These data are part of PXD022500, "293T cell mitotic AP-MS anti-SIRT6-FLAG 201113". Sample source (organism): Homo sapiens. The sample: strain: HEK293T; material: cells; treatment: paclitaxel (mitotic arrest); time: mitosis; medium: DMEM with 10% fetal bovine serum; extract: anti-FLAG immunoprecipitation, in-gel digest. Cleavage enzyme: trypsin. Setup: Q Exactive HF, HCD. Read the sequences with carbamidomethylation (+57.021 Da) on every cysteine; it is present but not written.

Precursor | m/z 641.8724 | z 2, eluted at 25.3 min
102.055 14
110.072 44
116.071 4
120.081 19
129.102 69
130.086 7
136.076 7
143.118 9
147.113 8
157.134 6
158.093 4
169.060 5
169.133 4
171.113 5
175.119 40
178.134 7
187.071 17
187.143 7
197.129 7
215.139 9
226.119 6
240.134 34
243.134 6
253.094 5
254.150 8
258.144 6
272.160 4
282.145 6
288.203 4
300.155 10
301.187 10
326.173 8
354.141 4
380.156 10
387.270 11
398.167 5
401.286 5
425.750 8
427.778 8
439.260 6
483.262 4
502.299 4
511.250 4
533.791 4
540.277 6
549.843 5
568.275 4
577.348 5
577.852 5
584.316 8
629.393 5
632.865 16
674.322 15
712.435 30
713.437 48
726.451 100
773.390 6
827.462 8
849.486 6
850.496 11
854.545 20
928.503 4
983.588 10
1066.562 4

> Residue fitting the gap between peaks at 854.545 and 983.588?
The difference is 129.043, which corresponds to glutamate (E), residue mass 129.043.

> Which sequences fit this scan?
1. EGLEKPVEIIR	0.99

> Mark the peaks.
mz,ion
175.119,y1
288.203,y2
401.286,y3
629.393,y5
726.451,y6
854.545,y7
427.778,y7^2
983.588,y8
577.348,y10^2
187.071,b2
300.155,b3
158.093,y1-NH3
169.060,b2-H2O
282.145,b3-H2O
102.055,a1
272.160,a3
632.865,prec-H2O^2
326.173,int. PVE
577.852,y10^2 13C